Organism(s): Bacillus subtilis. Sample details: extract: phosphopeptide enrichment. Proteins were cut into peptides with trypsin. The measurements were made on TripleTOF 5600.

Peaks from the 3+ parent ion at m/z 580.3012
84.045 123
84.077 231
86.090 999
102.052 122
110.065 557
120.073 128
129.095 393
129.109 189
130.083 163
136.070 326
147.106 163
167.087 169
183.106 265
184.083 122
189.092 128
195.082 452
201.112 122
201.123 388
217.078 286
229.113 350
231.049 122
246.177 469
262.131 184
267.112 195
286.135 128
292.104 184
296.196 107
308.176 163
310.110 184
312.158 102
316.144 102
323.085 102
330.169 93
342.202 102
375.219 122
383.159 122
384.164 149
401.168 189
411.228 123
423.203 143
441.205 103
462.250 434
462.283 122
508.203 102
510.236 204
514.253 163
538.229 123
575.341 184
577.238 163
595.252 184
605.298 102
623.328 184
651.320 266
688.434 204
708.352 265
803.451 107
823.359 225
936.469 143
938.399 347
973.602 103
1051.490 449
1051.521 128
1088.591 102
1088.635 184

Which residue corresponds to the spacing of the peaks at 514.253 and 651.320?
Between the peaks lies a gap of 137.067, matching histidine (H), for which the residue mass is 137.059.

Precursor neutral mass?
1737.882 Da, which is the difference m/z − 1.00728 multiplied by 3.

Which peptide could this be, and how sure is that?
1. LDDIGHN[Deamidated]GLDLISEVK (probable)

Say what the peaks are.
y2 at 246.177, y3 at 375.219, y4 at 462.250, y5 at 575.341, y6 at 688.434, y7 at 803.451, y10 at 1088.591, b5 at 514.253, b6 at 651.320, b8 at 823.359, b10 at 1051.490, a2 at 201.123, a3 at 316.144, int(ISE-H2O) at 312.158, int(ISE) at 330.169, int(LDL) at 342.202, int(DDIG) at 401.168, int(DIGH) at 423.203, Imm-E-H2O at 84.045

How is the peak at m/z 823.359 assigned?
The signal at m/z 823.359 is annotated b8: the first 8 residues (LDDIGHNG), charge 1+.